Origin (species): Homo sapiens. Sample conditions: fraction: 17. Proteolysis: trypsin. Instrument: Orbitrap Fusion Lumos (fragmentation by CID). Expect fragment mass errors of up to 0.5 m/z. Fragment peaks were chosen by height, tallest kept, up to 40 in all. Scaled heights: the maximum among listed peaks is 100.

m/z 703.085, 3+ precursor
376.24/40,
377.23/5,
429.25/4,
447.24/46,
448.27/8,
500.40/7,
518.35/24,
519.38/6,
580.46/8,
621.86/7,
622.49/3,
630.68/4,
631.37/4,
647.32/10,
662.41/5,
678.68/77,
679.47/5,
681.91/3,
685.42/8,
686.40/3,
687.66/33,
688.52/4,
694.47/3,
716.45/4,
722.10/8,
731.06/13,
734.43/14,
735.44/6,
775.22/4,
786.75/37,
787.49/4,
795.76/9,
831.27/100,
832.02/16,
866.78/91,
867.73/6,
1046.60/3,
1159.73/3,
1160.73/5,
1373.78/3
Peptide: (tmt)-LGALLDSFITISEAAK(tmt) [good]
Mods: a TMT 6/10/11-plex tag on the N-terminus and a TMT 6/10/11-plex tag on K16
Calculated mass: 2106.2342 Da
Matched intensity: 88%
Cleavages seen: 8 of 15
Neutral mass: 2106.233 Da
Residues the ladder does not order: L1-F8
Assigned peaks: 831.27 (b14 2+), 866.78 (b15 2+), 678.68 (b11-H2O 2+), 447.24 (y2), 376.24 (y1), 786.75 (b13-H2O 2+), 687.66 (b11 2+), 518.35 (y3), 734.43 (y5), 731.06 (b12 2+), 647.32 (y4), 795.76 (b13 2+), 722.10 (b12-H2O 2+), 448.27 (y2 M+1), 580.46 (b9 2+), 621.86 (b10-H2O 2+), 500.40 (y3-H2O), 735.44 (y5 M+1), 519.38 (y3 M+1), 377.23 (y1 M+1), 631.37 (b10 2+), 716.45 (y5-H2O), 429.25 (y2-H2O), 1373.78 (b11), 1159.73 (b9), 1046.60 (b8)